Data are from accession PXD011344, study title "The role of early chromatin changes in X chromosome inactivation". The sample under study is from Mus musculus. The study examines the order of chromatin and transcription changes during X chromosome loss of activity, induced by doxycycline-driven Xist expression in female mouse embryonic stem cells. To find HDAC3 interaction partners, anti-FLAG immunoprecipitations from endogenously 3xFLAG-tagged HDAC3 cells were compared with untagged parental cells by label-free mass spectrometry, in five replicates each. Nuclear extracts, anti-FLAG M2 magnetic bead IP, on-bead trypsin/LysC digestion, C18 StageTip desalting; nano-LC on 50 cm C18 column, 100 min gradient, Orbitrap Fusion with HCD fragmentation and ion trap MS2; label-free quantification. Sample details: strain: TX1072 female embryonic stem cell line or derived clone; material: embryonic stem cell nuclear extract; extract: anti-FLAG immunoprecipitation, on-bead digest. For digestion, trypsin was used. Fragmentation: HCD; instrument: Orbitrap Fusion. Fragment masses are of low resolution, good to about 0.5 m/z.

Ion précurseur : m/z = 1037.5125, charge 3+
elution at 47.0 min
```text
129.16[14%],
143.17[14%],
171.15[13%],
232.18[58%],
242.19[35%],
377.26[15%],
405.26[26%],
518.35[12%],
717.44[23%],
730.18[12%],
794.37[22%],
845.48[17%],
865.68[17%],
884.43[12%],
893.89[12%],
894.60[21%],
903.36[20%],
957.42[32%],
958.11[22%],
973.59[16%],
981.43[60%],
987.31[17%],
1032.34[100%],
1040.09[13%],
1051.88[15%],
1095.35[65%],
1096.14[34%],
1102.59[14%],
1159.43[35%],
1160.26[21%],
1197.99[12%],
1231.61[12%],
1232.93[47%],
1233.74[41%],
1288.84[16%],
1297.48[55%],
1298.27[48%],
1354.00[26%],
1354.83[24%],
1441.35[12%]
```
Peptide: GIAYIEFKSEADAEKNLEEKQGAEIDGR 99%
Modified residues: none | Monoisotopic mass: 3109.5204 Da | Precursor error: -1.5 ppm | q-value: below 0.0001 | Source protein: Nucleolin (Ncl, P09405) | Location: 432-459 | Organism: Mus musculus | Measured neutral mass: 3109.516 Da
Peak annotations: {"y20 2+": 1095.35, "y2": 232.18, "y23 2+": 1297.48, "y22 2+": 1232.93, "b3": 242.19, "y21 2+": 1159.43, "y25 3+": 957.42, "y24 2+": 1354.00, "b4": 405.26, "y7": 717.44, "b7": 794.37, "y18 2+": 987.31, "y8": 845.48, "y9": 973.59, "a4": 377.26, "y19 2+": 1051.88, "y10": 1102.59, "a2": 143.17, "b2": 171.15, "y11": 1231.61, "y13 2+": 730.18, "b21 2+": 1197.99, "y16 2+": 893.89, "b5": 518.35}